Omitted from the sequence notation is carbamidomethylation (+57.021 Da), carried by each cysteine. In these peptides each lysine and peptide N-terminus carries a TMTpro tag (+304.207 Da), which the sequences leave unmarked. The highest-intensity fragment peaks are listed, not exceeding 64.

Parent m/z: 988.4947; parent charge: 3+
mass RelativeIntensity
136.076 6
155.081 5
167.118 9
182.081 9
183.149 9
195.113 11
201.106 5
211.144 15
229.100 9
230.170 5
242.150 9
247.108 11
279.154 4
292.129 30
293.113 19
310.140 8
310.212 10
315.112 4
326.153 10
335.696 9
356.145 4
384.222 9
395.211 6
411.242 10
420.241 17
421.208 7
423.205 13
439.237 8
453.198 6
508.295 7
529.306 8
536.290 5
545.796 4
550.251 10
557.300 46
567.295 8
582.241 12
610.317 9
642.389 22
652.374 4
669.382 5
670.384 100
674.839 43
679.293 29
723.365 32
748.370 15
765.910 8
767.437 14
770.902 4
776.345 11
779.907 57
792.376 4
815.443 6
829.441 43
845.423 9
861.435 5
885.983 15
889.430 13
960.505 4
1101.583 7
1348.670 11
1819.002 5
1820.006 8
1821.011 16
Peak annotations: y1+ +Y at 182.081, y2+ +Q at 310.140, y6+ at 748.370, y7+ +P at 845.423, b1+ +D at 420.241, b2+ +H at 557.300, b2++ at 279.154, b3+ +L at 670.384, b3++ at 335.696, b4+ +P at 767.437, b4++ at 384.222, b7++ +PPE at 545.796, b8++ +E at 610.317, b9+ +E at 1348.670, b9++ at 674.839, b10++ +P at 723.365, b11++ +L at 779.907, b12++ +V at 829.441, b13++ +L at 885.983, y2-H2O+ at 292.129, y2-NH3+ at 293.113, b3-H2O+ at 652.374, b11-H2O++ at 770.902, a2+ at 529.306, a3+ at 642.389, internal GP at 155.081, internal PP-CO at 167.118, internal LP-CO at 183.149, internal PP at 195.113, internal PM-CO at 201.106, internal LP at 211.144, internal PM at 229.100, internal IQ at 242.150, internal PLV at 310.212, internal CGP at 315.112, internal PPM at 326.153, internal PEE at 356.145, internal PPPE at 421.208, internal PPPM at 423.205, internal PPMI at 439.237, internal PPEE at 453.198, internal PPPMI at 536.290, internal PPPEE at 550.251, internal PPMIQ at 567.295, internal PPEEE at 582.241, internal PPPEEE at 679.293, immonium Y at 136.076
Likeliest peptide: DHLPPPEEEPLVLMCGPPPMIQY
P(correct): 0.99
Other contenders: none in contention
Mods: only the fixed ones
Formula: C128[13C]7H208N28[15N]2O38S3
Theoretical neutral mass: 2962.4603 Da
Precursor error: +0.6 ppm
Matched intensity: 85%
Cleavages seen: 15 of 22
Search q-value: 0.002
Protein match: NADH-cytochrome b5 reductase 3 (CYB5R3, P00387)
Location: 260-282
Cleavage: one end was not made by the enzyme
Order taken from the database: P5-E7, M14-G16, P18-I21

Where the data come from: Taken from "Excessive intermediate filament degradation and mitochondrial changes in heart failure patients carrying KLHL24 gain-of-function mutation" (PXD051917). The biological source of the sample is Homo sapiens. The peptides result from digestion with trypsin. These are HCD spectra acquired on Orbitrap Exploris 480.